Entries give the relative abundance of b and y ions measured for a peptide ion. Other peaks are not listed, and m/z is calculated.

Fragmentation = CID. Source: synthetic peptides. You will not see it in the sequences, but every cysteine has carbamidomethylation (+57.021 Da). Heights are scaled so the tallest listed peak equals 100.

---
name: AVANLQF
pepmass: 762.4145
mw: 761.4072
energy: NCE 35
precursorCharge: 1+
peaks:
  - [242.1499, 3, "b3"]
  - [294.1448, 8, "y2"]
  - [356.1928, 15, "b4"]
  - [407.2289, 10, "y3"]
  - [469.2769, 89, "b5"]
  - [521.2719, 15, "y4"]
  - [592.3090, 25, "y5"]
  - [597.3355, 100, "b6"]
  - [691.3774, 1, "y6"]

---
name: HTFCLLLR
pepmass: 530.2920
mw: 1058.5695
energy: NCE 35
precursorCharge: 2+
peaks:
  - [175.1190, 5, "y1"]
  - [239.1139, 35, "b2"]
  - [288.2030, 6, "y2"]
  - [386.1823, 2, "b3"]
  - [401.2871, 4, "y3"]
  - [411.2387, 6, "y6++"]
  - [461.7626, 3, "y7++"]
  - [514.3712, 6, "y4"]
  - [546.2130, 2, "b4"]
  - [659.2970, 3, "b5"]
  - [674.4018, 19, "y5"]
  - [772.3810, 7, "b6"]
  - [821.4702, 100, "y6"]
  - [885.4651, 6, "b7"]
  - [922.5179, 49, "y7"]

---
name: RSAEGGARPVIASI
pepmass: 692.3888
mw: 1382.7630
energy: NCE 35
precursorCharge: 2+
peaks:
  - [315.1775, 6, "b3"]
  - [393.2043, 18, "b8++"]
  - [444.2201, 53, "b4"]
  - [491.2649, 12, "b10++"]
  - [547.8069, 12, "b11++"]
  - [583.3254, 24, "b12++"]
  - [599.3763, 18, "y6"]
  - [626.8415, 41, "b13++"]
  - [629.3002, 18, "b7"]
  - [785.4012, 24, "b8"]
  - [883.5359, 6, "y9"]
  - [940.5574, 100, "y10"]
  - [1069.6000, 6, "y11"]
  - [1140.6372, 24, "y12"]
  - [1227.6692, 41, "y13"]

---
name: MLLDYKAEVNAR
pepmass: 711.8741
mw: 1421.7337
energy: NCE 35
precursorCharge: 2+
peaks:
  - [245.1318, 10, "b2"]
  - [246.1561, 3, "y2"]
  - [358.2159, 5, "b3"]
  - [360.1990, 8, "y3"]
  - [394.2247, 3, "y7++"]
  - [459.2674, 22, "y4"]
  - [473.2428, 16, "b4"]
  - [475.7563, 27, "y8++"]
  - [533.2698, 11, "y9++"]
  - [588.3100, 30, "y5"]
  - [589.2997, 43, "b10++"]
  - [636.3062, 9, "b5"]
  - [646.3539, 11, "y11++"]
  - [659.3471, 100, "y6"]
  - [764.4011, 3, "b6"]
  - [787.4421, 57, "y7"]
  - [835.4382, 10, "b7"]
  - [950.5054, 53, "y8"]
  - [964.4808, 9, "b8"]
  - [1063.5492, 4, "b9"]
  - [1065.5323, 31, "y9"]
  - [1178.6165, 17, "y10"]
  - [1248.6293, 1, "b11"]
  - [1291.7004, 1, "y11"]

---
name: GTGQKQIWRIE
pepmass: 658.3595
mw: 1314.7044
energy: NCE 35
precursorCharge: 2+
peaks:
  - [261.1445, 4, "y2"]
  - [300.6586, 2, "b6++"]
  - [344.1565, 13, "b4"]
  - [358.7081, 2, "y5++"]
  - [417.2456, 51, "y3"]
  - [450.2403, 1, "b8++"]
  - [472.2514, 11, "b5"]
  - [486.7849, 12, "y7++"]
  - [528.2909, 78, "b9++"]
  - [550.8142, 11, "y8++"]
  - [579.3250, 63, "y9++"]
  - [584.8329, 92, "b10++"]
  - [600.3100, 38, "b6"]
  - [603.3250, 92, "y4"]
  - [629.8488, 19, "y10++"]
  - [713.3940, 28, "b7"]
  - [716.4090, 82, "y5"]
  - [844.4676, 100, "y6"]
  - [899.4734, 22, "b8"]
  - [972.5625, 33, "y7"]
  - [1055.5745, 5, "b9"]
  - [1100.6211, 2, "y8"]
  - [1157.6426, 4, "y9"]
  - [1168.6586, 1, "b10"]